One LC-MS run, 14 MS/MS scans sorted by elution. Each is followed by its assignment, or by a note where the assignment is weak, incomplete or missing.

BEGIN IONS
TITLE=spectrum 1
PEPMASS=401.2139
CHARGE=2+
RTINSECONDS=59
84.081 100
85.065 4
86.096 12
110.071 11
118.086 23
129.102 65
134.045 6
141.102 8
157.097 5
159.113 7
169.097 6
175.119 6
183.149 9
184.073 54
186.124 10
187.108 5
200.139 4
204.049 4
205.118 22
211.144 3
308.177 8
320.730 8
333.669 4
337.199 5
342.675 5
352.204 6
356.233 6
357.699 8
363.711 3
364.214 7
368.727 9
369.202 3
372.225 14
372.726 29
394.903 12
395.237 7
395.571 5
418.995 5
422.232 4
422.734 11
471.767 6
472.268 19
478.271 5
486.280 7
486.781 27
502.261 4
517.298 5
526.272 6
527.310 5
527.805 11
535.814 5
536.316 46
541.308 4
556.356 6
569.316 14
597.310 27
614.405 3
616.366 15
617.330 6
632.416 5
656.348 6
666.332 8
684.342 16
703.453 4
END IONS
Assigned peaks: [(118.086, "y1 +V"), (205.118, "y2 +S"), (526.272, "b6"), (597.310, "b7 +A"), (684.342, "b8 +S"), (342.675, "b8++"), (187.108, "y2-H2O"), (666.332, "b8-H2O"), (333.669, "b8-H2O++"), (569.316, "a7"), (656.348, "a8")]
Plausible peptides:
1. GTRGPGASV: 0.65

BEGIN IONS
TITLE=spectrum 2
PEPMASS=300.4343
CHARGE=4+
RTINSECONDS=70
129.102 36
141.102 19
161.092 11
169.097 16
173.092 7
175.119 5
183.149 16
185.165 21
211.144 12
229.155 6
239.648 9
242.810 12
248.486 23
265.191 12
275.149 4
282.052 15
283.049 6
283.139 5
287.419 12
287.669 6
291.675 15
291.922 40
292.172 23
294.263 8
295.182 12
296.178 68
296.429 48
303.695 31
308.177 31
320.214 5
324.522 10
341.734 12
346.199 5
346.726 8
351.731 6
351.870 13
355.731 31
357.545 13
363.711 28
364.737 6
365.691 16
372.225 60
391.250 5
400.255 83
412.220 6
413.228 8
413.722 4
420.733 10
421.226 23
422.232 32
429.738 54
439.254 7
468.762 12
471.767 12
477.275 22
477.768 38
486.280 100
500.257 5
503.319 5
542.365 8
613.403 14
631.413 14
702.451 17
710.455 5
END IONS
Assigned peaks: [(303.695, "y4++"), (372.225, "y5++ +H"), (248.486, "y5+++"), (429.738, "y6++ +D"), (486.280, "y7++ +L"), (324.522, "y7+++"), (357.545, "y8+++ +V"), (129.102, "y1-H2O"), (295.182, "y4-NH3++"), (363.711, "y5-NH3++"), (420.733, "y6-H2O++"), (421.226, "y6-NH3++"), (477.275, "y7-H2O++"), (477.768, "y7-NH3++"), (211.144, "b2-NH3"), (439.254, "b4-NH3"), (296.178, "p-NH3++++"), (296.429, "p-NH3++++ isotope")]
Plausible peptides:
1. KVLDHFRRK: 0.95
Elemental formula: C54H91N19O12
Precursor error: -1.1 ppm
Bond coverage: 5 of 8
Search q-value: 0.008
Source protein: Structural maintenance of chromosomes protein 3 (SMC3, Q9UQE7)

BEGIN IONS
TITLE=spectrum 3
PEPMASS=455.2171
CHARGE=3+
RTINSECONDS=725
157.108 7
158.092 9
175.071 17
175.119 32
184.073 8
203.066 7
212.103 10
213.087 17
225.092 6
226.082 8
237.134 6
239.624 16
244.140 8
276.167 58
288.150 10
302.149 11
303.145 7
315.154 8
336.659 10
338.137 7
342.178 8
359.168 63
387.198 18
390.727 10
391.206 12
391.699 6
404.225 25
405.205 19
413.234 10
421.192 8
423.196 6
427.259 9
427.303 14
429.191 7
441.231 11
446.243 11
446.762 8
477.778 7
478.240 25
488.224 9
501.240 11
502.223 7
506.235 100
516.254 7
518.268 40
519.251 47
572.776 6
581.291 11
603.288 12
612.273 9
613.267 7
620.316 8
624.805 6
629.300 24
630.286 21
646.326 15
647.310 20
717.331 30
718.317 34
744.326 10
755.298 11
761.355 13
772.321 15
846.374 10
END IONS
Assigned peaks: nothing assigned
Plausible peptides: no peptide assigned

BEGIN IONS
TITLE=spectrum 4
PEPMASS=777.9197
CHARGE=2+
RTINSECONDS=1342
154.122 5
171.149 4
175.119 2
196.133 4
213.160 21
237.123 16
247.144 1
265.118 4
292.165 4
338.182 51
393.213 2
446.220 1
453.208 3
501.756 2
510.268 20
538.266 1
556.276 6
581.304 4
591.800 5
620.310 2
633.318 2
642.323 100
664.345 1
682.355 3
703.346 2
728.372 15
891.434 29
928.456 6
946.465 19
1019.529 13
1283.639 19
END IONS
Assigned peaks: nothing assigned
Plausible peptides: none found

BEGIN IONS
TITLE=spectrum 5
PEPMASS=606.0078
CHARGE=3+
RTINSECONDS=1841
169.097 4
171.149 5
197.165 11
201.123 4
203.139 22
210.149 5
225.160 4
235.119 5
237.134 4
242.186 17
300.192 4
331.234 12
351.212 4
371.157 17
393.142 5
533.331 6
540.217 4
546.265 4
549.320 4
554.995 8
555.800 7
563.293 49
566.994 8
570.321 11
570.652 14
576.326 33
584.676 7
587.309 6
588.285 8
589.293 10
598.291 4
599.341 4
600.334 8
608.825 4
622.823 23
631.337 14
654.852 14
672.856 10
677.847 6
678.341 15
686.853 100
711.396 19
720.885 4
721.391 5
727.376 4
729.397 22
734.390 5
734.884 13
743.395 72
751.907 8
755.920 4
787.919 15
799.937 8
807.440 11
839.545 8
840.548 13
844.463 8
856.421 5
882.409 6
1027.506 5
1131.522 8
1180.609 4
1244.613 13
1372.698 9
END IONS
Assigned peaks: [(203.139, "y2 +IA"), (331.234, "y3 +K"), (787.919, "y14++"), (844.463, "y15++ +I"), (242.186, "b2 +KI"), (587.309, "b10++"), (622.823, "b11++ +A"), (1372.698, "b12 +Q"), (686.853, "b12++"), (743.395, "b13++ +I"), (807.440, "b14++ +K"), (755.920, "y14-CH4SO++"), (225.160, "b2-NH3"), (677.847, "b12-H2O++"), (678.341, "b12-NH3++"), (734.390, "b13-H2O++"), (734.884, "b13-NH3++"), (584.676, "p-CH4SO+++"), (600.334, "p-NH3+++")]
Plausible peptides:
1. KINEIRQM[Oxidation]SGAQIKIA: 0.90
Elemental formula: C77H138N24O24S
Precursor error: -1.1 ppm
Bond coverage: 7 of 15
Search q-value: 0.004

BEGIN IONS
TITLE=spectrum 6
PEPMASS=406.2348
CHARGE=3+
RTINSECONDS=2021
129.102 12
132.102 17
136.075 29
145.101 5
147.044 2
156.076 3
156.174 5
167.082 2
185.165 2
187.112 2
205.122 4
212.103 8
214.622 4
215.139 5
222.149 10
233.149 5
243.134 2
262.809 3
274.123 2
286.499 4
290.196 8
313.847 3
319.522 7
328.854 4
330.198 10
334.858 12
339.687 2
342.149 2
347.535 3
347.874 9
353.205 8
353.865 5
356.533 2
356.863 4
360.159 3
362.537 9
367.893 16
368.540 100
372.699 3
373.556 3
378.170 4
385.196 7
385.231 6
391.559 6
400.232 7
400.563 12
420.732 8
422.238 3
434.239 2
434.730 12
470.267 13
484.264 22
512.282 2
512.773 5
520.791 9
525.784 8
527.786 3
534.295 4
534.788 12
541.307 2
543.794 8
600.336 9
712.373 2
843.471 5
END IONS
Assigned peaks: nothing assigned
Plausible peptides: none found

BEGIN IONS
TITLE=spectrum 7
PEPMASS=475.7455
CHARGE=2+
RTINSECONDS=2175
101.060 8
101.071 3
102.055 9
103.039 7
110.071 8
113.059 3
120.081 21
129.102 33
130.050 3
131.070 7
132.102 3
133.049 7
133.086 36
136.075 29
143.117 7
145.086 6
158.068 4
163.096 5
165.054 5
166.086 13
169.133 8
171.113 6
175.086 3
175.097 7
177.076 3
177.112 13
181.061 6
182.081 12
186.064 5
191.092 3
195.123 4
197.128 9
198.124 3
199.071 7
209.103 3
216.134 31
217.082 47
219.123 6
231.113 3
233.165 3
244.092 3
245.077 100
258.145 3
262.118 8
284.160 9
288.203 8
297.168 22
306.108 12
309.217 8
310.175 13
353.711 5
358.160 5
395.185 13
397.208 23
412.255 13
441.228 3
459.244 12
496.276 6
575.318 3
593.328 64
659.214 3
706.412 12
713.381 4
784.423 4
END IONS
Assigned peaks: [(496.276, "y4"), (593.328, "y5 +P"), (297.168, "y5++"), (706.412, "y6 +L"), (353.711, "y6++"), (245.077, "b2 +ED"), (358.160, "b3 +L"), (129.102, "y1-H2O"), (575.318, "y5-H2O"), (102.055, "a1"), (217.082, "a2"), (120.081, "Imm-F")]
Plausible peptides:
1. EDLPTTFK: 0.55

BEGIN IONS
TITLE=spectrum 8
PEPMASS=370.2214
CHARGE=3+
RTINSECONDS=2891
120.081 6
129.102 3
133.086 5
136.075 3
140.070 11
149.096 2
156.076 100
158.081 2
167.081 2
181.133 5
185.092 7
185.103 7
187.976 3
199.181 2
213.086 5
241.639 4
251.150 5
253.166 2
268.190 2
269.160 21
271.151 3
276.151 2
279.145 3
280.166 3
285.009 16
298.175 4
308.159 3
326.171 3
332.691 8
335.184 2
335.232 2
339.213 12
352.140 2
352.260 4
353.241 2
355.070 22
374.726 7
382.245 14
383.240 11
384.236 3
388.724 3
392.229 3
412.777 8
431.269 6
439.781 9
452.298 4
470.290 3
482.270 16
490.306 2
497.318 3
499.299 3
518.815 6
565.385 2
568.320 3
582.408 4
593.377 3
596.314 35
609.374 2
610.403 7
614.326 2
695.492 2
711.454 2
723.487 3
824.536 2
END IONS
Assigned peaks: [(156.076, "y1 +H"), (269.160, "y2 +L"), (382.245, "y3 +L"), (609.374, "y5 +NI"), (383.240, "y6++ +R"), (439.781, "y7++ +I"), (490.306, "y8++ +T"), (614.326, "b5"), (251.150, "y2-H2O"), (374.726, "y6-NH3++"), (431.269, "y7-NH3++"), (213.086, "b2-H2O"), (326.171, "b3-H2O"), (482.270, "b4-H2O"), (241.639, "b4-H2O++"), (596.314, "b5-H2O"), (271.151, "int. RN"), (384.236, "int. IRN"), (497.318, "int. IRNI")]
Plausible peptides:
1. ETIRNILLH: 0.99
Elemental formula: C49H85N15O14
Precursor error: +2.1 ppm
Bond coverage: 8 of 8
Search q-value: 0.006
Source protein: 2'-5'-oligoadenylate synthase 2 (OAS2, P29728)

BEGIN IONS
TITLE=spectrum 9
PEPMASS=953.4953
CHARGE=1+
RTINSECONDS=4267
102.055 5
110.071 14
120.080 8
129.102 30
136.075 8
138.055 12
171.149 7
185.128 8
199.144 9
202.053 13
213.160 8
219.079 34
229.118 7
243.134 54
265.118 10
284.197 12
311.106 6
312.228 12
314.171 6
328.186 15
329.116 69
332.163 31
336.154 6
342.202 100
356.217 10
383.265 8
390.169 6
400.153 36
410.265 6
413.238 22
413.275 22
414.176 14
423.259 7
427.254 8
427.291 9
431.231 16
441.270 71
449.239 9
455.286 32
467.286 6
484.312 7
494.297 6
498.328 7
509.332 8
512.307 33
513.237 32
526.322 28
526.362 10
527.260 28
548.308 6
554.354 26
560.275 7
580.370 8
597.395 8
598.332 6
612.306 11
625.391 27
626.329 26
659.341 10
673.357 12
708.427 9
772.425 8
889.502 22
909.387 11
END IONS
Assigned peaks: [(329.116, "y2 +M[Oxidation]Y"), (400.153, "y3 +A"), (513.237, "y4 +L"), (612.306, "y5 +V"), (243.134, "b2 +LE"), (342.202, "b3 +V"), (441.270, "b4 +V"), (554.354, "b5 +L"), (625.391, "b6 +A"), (772.425, "b7 +M[Oxidation]"), (265.118, "y2-CH4SO"), (311.106, "y2-H2O"), (336.154, "y3-CH4SO"), (449.239, "y4-CH4SO"), (548.308, "y5-CH4SO"), (423.259, "b4-H2O"), (708.427, "b7-CH4SO"), (413.275, "a4"), (526.362, "a5"), (597.395, "a6"), (889.502, "p-CH4SO"), (171.149, "int. VV-CO"), (185.128, "int. LA"), (199.144, "int. VV"), (213.160, "int. VL"), (219.079, "int. AM[Oxidation]"), (229.118, "int. EV"), (284.197, "int. VLA"), (312.228, "int. VVL"), (328.186, "int. EVV"), (332.163, "int. LAM[Oxidation]"), (383.265, "int. VVLA"), (431.231, "int. VLAM[Oxidation]"), (102.055, "Imm-E"), (136.075, "Imm-Y")]
Plausible peptides:
1. LEVVLAM[Oxidation]Y: 0.90
Elemental formula: C44H72N8O13S
Precursor error: -6.2 ppm
Bond coverage: 6 of 7
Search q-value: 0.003
Source protein: DNA replication licensing factor MCM2 (MCM2, P49736)

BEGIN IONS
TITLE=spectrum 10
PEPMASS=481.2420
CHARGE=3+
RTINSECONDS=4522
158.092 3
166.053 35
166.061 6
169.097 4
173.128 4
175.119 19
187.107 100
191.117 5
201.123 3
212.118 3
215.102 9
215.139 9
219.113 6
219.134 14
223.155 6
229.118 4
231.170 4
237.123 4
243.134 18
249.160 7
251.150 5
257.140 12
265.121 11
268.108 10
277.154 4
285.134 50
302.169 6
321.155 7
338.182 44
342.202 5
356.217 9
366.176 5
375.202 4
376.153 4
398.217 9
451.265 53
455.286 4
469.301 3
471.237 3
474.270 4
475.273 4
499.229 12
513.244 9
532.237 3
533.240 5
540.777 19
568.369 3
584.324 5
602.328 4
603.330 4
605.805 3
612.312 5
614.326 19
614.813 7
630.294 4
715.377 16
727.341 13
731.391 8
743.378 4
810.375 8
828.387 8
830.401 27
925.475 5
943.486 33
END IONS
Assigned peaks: nothing assigned
Plausible peptides: no reliable match

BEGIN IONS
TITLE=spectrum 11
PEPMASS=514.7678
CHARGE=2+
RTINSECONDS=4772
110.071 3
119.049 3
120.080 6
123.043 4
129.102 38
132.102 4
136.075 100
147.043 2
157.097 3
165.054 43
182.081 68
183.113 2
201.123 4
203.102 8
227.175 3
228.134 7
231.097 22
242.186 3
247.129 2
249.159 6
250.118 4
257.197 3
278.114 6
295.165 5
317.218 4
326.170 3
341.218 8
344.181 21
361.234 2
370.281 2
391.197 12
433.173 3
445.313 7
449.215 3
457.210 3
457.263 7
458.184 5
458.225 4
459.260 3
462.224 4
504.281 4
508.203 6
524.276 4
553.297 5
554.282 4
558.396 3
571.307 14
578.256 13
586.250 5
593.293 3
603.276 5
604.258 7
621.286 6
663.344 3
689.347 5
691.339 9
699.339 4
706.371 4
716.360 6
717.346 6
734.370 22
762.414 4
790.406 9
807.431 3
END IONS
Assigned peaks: [(182.081, "y1 +Y"), (295.165, "y2 +I"), (458.225, "y3 +Y"), (231.097, "b2 +TE"), (344.181, "b3 +I"), (457.263, "b4 +L"), (571.307, "b5 +N"), (734.370, "b6 +Y"), (326.170, "b3-H2O"), (553.297, "b5-H2O"), (554.282, "b5-NH3"), (716.360, "b6-H2O"), (717.346, "b6-NH3"), (203.102, "a2"), (706.371, "a6"), (227.175, "int. IL"), (228.134, "int. LN"), (250.118, "int. NY-CO"), (278.114, "int. NY"), (341.218, "int. ILN"), (391.197, "int. LNY"), (504.281, "int. ILNY"), (136.075, "Imm-Y")]
Plausible peptides:
1. TEILNYIY: 0.95
Elemental formula: C49H73N9O15
Precursor error: -1.5 ppm
Bond coverage: 6 of 7
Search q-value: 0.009
Source protein: Zinc finger and BTB domain-containing protein 38 (ZBTB38, Q8NAP3)

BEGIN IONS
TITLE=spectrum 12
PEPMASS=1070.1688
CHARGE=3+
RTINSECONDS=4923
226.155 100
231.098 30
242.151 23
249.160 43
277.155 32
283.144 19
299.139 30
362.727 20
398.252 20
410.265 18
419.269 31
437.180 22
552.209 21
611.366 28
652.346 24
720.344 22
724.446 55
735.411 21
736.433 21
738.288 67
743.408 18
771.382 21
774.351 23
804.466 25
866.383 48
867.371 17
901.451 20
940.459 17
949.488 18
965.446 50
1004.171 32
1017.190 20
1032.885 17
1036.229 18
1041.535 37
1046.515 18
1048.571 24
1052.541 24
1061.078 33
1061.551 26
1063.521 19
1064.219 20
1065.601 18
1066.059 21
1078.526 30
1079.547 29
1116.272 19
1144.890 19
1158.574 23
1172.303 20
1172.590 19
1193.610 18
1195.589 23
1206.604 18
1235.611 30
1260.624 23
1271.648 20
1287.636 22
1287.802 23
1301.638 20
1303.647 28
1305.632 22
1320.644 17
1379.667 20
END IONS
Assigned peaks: nothing assigned
Plausible peptides: none found

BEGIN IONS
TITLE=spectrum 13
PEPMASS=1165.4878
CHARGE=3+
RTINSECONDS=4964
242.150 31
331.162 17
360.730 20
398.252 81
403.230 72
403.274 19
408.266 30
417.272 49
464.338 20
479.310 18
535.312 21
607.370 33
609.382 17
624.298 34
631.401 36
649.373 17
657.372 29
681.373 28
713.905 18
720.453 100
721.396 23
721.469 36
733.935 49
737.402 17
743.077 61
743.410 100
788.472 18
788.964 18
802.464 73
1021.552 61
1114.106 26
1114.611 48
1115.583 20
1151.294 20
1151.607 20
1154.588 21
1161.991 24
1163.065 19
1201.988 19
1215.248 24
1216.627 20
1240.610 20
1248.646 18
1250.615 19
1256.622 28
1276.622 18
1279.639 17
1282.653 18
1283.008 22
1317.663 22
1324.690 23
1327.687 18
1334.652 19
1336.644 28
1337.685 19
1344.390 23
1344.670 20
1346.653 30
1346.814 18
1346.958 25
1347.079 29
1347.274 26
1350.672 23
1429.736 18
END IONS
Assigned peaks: nothing assigned
Plausible peptides: no confident match

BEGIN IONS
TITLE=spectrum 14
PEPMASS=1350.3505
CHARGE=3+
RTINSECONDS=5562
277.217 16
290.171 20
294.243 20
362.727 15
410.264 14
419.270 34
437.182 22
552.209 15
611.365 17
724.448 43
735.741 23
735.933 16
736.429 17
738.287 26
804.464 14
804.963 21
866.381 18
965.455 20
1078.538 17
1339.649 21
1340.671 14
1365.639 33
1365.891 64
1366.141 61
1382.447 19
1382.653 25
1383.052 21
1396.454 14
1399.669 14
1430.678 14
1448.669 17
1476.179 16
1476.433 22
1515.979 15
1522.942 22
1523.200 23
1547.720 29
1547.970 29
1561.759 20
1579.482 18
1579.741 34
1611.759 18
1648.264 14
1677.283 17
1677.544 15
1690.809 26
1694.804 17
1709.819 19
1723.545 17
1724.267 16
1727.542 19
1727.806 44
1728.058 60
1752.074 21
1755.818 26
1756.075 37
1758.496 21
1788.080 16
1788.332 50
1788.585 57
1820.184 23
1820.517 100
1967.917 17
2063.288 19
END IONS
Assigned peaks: nothing assigned
Plausible peptides: no confident match

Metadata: The sample was sourced from Homo sapiens. Sample preparation did not include digestion with a protease. Which instrument and fragmentation? Q Exactive and HCD.